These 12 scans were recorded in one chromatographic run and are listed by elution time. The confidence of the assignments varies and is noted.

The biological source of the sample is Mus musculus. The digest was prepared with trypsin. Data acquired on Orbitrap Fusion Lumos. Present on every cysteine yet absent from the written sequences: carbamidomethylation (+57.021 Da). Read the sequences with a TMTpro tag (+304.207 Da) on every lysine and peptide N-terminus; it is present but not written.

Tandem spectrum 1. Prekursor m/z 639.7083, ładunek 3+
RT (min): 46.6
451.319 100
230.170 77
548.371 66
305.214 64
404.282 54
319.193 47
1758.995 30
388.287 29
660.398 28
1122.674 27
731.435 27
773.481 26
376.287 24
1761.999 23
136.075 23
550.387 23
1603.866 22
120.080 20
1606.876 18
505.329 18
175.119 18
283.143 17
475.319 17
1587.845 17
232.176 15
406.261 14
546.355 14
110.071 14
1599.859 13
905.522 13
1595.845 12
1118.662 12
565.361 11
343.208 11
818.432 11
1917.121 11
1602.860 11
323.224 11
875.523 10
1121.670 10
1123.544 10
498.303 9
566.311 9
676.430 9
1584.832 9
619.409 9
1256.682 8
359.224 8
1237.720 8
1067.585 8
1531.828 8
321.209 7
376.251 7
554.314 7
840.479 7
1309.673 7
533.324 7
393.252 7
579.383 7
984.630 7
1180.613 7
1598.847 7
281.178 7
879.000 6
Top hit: KEEVEENK - 90%
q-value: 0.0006 | Organism: Mus musculus
Labelled peaks:
m/z 305.214: cleaved tag
m/z 451.319: y1
m/z 498.303: b3(2+)
m/z 565.361: y2
m/z 1180.613: y7
m/z 1917.121: parent
Likely interfering peptide: VAANAPK/2 at m/z 639.91, with b2 475.319, b3 546.355, y2 548.371, y3 619.409, b4 660.398, b5 731.435, y6 875.523

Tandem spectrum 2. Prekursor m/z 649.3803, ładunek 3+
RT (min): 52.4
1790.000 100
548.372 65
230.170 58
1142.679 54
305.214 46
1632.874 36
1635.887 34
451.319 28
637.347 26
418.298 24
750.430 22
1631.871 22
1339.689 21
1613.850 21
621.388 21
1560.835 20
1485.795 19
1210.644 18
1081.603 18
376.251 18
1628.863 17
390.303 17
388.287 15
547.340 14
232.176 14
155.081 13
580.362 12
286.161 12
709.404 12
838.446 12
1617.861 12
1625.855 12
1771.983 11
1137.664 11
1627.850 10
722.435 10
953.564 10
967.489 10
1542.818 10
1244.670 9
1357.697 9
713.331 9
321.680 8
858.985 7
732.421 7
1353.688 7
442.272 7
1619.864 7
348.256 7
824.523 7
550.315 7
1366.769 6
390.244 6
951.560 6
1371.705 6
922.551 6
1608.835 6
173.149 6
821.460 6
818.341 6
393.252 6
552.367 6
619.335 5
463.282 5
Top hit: IEKEEEEK - 90%
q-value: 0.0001 | Organism: Mus musculus
Labelled peaks:
m/z 305.214: cleaved tag
m/z 390.303: a1
m/z 418.298: b1
m/z 451.319: y1
m/z 547.340: b2
m/z 580.362: y2
m/z 709.404: y3
m/z 838.446: y4
m/z 967.489: y5
m/z 1366.769: b6
Likely interfering peptide: ASSSLPK/2 at m/z 649.40, with b2 463.282, y2 548.372, b3 550.315, b4 637.347, b5 750.430, y6 922.551

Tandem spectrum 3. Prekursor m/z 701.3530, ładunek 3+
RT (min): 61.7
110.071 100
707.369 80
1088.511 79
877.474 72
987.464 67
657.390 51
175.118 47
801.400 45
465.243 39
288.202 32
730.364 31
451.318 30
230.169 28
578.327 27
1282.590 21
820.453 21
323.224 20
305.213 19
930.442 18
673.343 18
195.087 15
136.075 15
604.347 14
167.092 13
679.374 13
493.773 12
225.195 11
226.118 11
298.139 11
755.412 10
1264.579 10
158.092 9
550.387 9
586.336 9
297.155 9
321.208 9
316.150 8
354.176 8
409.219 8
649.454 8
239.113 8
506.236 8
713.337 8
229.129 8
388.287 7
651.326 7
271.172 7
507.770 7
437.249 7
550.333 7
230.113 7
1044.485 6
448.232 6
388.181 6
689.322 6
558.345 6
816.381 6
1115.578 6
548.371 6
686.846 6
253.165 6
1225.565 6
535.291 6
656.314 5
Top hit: CLELGHTGEAGPQAMAR - 99%
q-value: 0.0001 | Organism: Mus musculus
Labelled peaks:
m/z 110.071: Imm-H
m/z 158.092: y1-NH3
m/z 167.092: internal GH-CO
m/z 175.118: y1
m/z 195.087: internal GH
m/z 226.118: internal PQ
m/z 229.129: y2-NH3
m/z 239.113: internal HT
m/z 297.155: internal PQA
m/z 305.213: cleaved tag
m/z 354.176: internal AGPQ
m/z 409.219: internal LGHT
m/z 437.249: a1
m/z 448.232: y4
m/z 465.243: b1
m/z 507.770: b6(2+)
m/z 550.333: a2
m/z 578.327: b2
m/z 651.326: b9(2+)
m/z 656.314: y6-NH3
m/z 673.343: y6
m/z 679.374: a3
m/z 686.846: b10(2+)
m/z 707.369: b3
m/z 713.337: y7-NH3
m/z 730.364: y7
m/z 801.400: y8
m/z 820.453: b4
m/z 877.474: b5
m/z 930.442: y9
m/z 987.464: y10
m/z 1088.511: y11
m/z 1115.578: b7
m/z 1225.565: y12
m/z 1264.579: y13-H2O
m/z 1282.590: y13

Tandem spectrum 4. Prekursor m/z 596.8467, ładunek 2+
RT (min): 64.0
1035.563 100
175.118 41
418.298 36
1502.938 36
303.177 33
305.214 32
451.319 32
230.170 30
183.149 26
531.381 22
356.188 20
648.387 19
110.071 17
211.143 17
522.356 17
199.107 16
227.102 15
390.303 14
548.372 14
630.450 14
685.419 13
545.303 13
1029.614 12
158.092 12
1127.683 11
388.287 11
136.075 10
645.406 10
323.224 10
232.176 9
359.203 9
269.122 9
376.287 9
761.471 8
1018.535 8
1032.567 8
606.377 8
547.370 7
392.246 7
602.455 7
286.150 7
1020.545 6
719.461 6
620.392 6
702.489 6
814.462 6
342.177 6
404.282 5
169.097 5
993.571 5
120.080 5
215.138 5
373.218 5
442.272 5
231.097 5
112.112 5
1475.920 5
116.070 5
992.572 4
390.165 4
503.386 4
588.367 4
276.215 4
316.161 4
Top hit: LTELEQR - 95%
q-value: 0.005 | Organism: Mus musculus
Labelled peaks:
m/z 158.092: y1-NH3
m/z 175.118: y1
m/z 286.150: y2-NH3
m/z 303.177: y2
m/z 305.214: cleaved tag
m/z 390.303: a1
m/z 418.298: b1
m/z 545.303: y4
m/z 620.392: a3
m/z 648.387: b3
m/z 761.471: b4

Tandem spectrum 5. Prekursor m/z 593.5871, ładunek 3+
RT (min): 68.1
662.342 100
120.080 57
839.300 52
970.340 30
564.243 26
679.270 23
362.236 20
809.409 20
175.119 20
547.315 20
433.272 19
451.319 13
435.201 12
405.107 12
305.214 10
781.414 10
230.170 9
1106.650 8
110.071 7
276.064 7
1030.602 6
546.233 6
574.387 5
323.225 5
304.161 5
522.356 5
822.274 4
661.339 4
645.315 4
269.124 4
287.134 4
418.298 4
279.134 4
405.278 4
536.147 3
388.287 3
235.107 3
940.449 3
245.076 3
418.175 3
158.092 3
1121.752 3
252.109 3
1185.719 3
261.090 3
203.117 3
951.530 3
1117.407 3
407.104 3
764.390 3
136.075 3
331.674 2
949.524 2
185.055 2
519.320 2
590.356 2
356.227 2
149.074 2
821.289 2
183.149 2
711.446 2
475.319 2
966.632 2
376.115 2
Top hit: GANDFMCDEMER - 99%
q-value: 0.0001
Labelled peaks:
m/z 120.080: Imm-F
m/z 158.092: y1-NH3
m/z 175.119: y1
m/z 245.076: internal DE
m/z 261.090: internal EM
m/z 276.064: internal CD
m/z 287.134: y2-NH3
m/z 304.161: y2
m/z 305.214: cleaved tag
m/z 362.236: b1
m/z 376.115: internal DEM
m/z 405.107: internal CDE
m/z 405.278: a2
m/z 407.104: internal MCD
m/z 418.175: y3-NH3
m/z 433.272: b2
m/z 435.201: y3
m/z 519.320: a3
m/z 536.147: internal MCDE
m/z 546.233: y4-H2O
m/z 547.315: b3
m/z 564.243: y4
m/z 645.315: b4-NH3
m/z 662.342: b4
m/z 679.270: y5
m/z 781.414: a5
m/z 809.409: b5
m/z 821.289: y6-H2O
m/z 822.274: y6-NH3
m/z 839.300: y6
m/z 940.449: b6
m/z 970.340: y7
m/z 1117.407: y8

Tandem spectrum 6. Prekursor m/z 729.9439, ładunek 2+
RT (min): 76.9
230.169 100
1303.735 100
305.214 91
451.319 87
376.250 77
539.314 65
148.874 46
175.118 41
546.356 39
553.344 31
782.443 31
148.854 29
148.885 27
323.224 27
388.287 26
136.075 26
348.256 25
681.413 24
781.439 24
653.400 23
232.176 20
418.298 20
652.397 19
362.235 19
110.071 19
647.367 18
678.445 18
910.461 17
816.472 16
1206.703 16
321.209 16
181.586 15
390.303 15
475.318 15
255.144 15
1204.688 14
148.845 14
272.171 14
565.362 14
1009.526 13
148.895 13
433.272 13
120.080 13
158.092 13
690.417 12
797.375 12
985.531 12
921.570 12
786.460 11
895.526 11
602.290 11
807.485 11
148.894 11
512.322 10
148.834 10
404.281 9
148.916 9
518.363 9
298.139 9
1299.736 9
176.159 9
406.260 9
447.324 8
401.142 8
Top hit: AYIEINK - 60% or AYLEINK - 35%
Labelled peaks for the leading candidate:
m/z 136.075: Imm-Y
m/z 305.214: cleaved tag
m/z 348.256: a1
m/z 376.250: b1
m/z 451.319: y1
m/z 539.314: b2
m/z 565.362: y2
m/z 652.397: b3
m/z 678.445: y3
m/z 781.439: b4
m/z 807.485: y4

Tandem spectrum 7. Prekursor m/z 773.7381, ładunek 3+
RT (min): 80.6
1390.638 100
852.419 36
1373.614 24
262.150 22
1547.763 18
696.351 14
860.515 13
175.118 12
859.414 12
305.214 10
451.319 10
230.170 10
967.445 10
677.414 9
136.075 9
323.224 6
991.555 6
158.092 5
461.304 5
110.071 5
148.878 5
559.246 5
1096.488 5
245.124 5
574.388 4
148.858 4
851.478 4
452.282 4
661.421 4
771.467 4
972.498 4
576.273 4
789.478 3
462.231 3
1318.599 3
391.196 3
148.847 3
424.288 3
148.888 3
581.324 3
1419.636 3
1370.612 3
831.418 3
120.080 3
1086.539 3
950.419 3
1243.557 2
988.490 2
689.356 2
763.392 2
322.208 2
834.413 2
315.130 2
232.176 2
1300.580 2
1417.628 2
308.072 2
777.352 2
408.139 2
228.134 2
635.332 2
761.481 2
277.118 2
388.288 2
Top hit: GVLSQAMVM[+15.9949]CASSPEK - 90%
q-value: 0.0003 | Organism: Mus musculus
Labelled peaks:
m/z 305.214: cleaved tag
m/z 451.319: y1
m/z 461.304: b2
m/z 574.388: b3
m/z 661.421: b4
m/z 677.414: y3
m/z 761.481: a5
m/z 771.467: b5-H2O
m/z 789.478: b5
m/z 851.478: y5
m/z 860.515: b6
m/z 991.555: b7
Likely interfering peptide: FEDYLNAESR/2 at m/z 774.39, with y1 175.118, y2 262.150, y3 391.196, y4 462.231, y5 576.273, b2 581.324, y6 689.356, b3 696.351, y7 852.419, b4 859.414, y8 967.445, b5 972.498, b6 1086.539, y9 1096.488

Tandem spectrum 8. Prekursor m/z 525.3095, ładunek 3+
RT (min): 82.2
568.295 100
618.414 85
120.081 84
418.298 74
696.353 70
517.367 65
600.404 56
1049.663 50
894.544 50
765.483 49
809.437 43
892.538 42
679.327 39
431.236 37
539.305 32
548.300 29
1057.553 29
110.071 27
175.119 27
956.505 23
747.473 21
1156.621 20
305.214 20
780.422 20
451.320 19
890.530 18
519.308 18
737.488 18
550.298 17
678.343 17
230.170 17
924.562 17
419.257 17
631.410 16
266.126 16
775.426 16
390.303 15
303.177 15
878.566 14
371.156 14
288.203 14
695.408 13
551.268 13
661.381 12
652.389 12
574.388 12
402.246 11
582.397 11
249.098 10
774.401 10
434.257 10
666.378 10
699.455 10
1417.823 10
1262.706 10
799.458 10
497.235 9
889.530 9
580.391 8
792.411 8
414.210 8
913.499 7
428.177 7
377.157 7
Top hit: LVTFLQHQQR - 99%
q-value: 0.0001 | Organism: Mus musculus
Labelled peaks:
m/z 110.071: Imm-H
m/z 120.081: Imm-F
m/z 175.119: y1
m/z 266.126: internal QH
m/z 303.177: y2
m/z 305.214: cleaved tag
m/z 390.303: a1
m/z 414.210: y3-NH3
m/z 418.298: b1
m/z 431.236: y3
m/z 517.367: b2
m/z 519.308: parent-H2O(3+)
m/z 551.268: y4-NH3
m/z 568.295: y4
m/z 600.404: b3-H2O
m/z 618.414: b3
m/z 679.327: y5-NH3
m/z 696.353: y5
m/z 737.488: a4
m/z 747.473: b4-H2O
m/z 765.483: b4
m/z 792.411: y6-NH3
m/z 809.437: y6
m/z 878.566: b5
m/z 956.505: y7
m/z 1057.553: y8
m/z 1156.621: y9

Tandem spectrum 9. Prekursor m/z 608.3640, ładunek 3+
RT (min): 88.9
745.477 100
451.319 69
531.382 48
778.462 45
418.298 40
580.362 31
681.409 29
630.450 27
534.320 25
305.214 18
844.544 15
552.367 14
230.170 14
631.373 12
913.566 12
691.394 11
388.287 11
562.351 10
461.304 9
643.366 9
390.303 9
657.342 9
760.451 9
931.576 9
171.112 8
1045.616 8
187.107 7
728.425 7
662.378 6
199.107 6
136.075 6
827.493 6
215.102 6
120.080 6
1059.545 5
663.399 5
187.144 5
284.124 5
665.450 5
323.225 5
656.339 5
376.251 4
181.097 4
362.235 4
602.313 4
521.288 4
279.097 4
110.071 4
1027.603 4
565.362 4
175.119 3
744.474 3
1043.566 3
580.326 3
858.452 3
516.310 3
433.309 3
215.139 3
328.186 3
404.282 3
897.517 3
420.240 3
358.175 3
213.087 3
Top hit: ILVDVSNPTEK - 99%
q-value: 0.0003 | Organism: Mus musculus
Labelled peaks:
m/z 171.112: internal PT-CO
m/z 181.097: internal PT-H2O
m/z 187.107: internal VS
m/z 199.107: internal PT
m/z 215.102: internal VD
m/z 305.214: cleaved tag
m/z 328.186: internal LVD
m/z 390.303: a1
m/z 418.298: b1
m/z 433.309: y1-H2O
m/z 451.319: y1
m/z 531.382: b2
m/z 562.351: y2-H2O
m/z 580.362: y2
m/z 630.450: b3
m/z 663.399: y3-H2O
m/z 681.409: y3
m/z 745.477: b4
m/z 760.451: y4-H2O
m/z 778.462: y4
m/z 844.544: b5
m/z 913.566: b6-H2O
m/z 931.576: b6
m/z 1027.603: b7-H2O
m/z 1045.616: b7

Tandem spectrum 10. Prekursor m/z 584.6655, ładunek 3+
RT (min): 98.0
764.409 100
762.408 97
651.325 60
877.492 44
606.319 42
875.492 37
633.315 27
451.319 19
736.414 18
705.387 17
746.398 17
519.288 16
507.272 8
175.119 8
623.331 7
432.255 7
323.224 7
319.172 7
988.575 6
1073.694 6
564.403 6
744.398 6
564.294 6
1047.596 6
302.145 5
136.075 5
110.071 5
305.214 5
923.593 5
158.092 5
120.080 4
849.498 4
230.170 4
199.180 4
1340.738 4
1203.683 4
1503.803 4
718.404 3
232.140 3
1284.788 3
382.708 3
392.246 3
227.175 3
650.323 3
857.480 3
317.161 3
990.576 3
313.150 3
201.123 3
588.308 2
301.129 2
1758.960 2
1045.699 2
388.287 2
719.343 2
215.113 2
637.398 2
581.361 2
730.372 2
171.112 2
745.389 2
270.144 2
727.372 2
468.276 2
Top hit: SDGSLLLGVSSLSGR - 99%
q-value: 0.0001 | Organism: Mus musculus
Labelled peaks:
m/z 158.092: y1-NH3
m/z 171.112: internal LG
m/z 175.119: y1
m/z 199.180: internal LL-CO
m/z 201.123: internal SL
m/z 215.113: y2-NH3
m/z 227.175: internal LL
m/z 232.140: y2
m/z 302.145: y3-NH3
m/z 305.214: cleaved tag
m/z 319.172: y3
m/z 392.246: b1
m/z 432.255: y4
m/z 507.272: b2
m/z 519.288: y5
m/z 564.294: b3
m/z 588.308: y6-H2O
m/z 606.319: y6
m/z 623.331: a4
m/z 633.315: b4-H2O
m/z 651.325: b4
m/z 705.387: y7
m/z 736.414: a5
m/z 744.398: y8-H2O
m/z 745.389: y8-NH3
m/z 746.398: b5-H2O
m/z 762.408: y8
m/z 764.409: b5
m/z 849.498: a6
m/z 857.480: y9-H2O
m/z 875.492: y9
m/z 877.492: b6
m/z 988.575: y10
m/z 990.576: b7
m/z 1047.596: b8

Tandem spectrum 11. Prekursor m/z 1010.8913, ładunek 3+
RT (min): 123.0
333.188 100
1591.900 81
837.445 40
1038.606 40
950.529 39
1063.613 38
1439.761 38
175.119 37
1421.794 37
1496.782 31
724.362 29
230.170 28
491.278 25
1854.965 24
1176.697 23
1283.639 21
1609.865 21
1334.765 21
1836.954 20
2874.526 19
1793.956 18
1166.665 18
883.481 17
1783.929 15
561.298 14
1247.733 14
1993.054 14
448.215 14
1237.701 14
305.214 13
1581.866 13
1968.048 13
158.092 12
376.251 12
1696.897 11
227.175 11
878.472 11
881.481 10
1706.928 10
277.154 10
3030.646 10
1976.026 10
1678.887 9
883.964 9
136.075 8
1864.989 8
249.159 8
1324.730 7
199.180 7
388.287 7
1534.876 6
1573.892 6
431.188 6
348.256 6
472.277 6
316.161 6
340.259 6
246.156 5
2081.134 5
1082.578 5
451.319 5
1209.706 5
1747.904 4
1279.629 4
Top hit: ADKDQASDGLSSALLILYLDSAR - 99%
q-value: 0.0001 | Organism: Mus musculus
Labelled peaks:
m/z 136.075: Imm-Y
m/z 158.092: y1-NH3
m/z 175.119: y1
m/z 199.180: internal LL-CO
m/z 227.175: internal LL
m/z 246.156: y2
m/z 249.159: internal LY-CO
m/z 277.154: internal LY
m/z 305.214: cleaved tag
m/z 316.161: y3-NH3
m/z 333.188: y3
m/z 340.259: internal LLI
m/z 348.256: a1
m/z 376.251: b1
m/z 431.188: y4-NH3
m/z 448.215: y4
m/z 491.278: b2
m/z 561.298: y5
m/z 724.362: y6
m/z 837.445: y7
m/z 950.529: y8
m/z 1038.606: b4
m/z 1063.613: y9
m/z 1166.665: b5
m/z 1176.697: y10
m/z 1209.706: a6
m/z 1237.701: b6
m/z 1247.733: y11
m/z 1324.730: b7
m/z 1334.765: y12
m/z 1421.794: y13
m/z 1439.761: b8
m/z 1496.782: b9
m/z 1534.876: y14
m/z 1573.892: y15-H2O
m/z 1581.866: a10
m/z 1591.900: y15
m/z 1609.865: b10
m/z 1678.887: b11-H2O
m/z 1696.897: b11
m/z 1706.928: y16
m/z 1783.929: b12
m/z 1793.956: y17
m/z 1836.954: b13-H2O
m/z 1854.965: b13
m/z 1864.989: y18
m/z 1968.048: b14
m/z 1976.026: y19-NH3
m/z 1993.054: y19
m/z 2081.134: b15
m/z 3030.646: parent

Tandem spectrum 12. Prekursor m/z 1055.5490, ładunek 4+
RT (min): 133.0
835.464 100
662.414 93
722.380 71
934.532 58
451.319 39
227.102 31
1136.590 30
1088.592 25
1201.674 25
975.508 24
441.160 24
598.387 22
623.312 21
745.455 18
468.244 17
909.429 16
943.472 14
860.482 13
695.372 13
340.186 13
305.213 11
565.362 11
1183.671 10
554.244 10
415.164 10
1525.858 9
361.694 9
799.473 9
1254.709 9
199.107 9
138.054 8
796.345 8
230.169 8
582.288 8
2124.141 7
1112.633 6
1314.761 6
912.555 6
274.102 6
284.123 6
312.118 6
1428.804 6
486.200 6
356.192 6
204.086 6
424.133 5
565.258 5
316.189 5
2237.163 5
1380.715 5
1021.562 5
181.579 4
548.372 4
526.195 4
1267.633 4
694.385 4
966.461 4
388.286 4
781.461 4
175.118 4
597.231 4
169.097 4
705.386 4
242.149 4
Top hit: SACVLVSDMLGSATGDVQPAMDAIASLAAAELHPGGK - 99%
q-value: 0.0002 | Organism: Mus musculus
Labelled peaks:
m/z 169.097: internal PA
m/z 274.102: internal TGD
m/z 305.213: cleaved tag
m/z 415.164: internal PAMD
m/z 451.319: y1
m/z 486.200: internal PAMDA
m/z 565.362: y3
m/z 623.312: b3
m/z 662.414: y4
m/z 694.385: a4
m/z 722.380: b4
m/z 799.473: y5
m/z 835.464: b5
m/z 912.555: y6
m/z 934.532: b6
m/z 1021.562: b7
m/z 1112.633: y8
m/z 1136.590: b8
m/z 1183.671: y9
m/z 1254.709: y10
m/z 1267.633: b9
m/z 1380.715: b10
m/z 1525.858: y13
m/z 2124.141: y19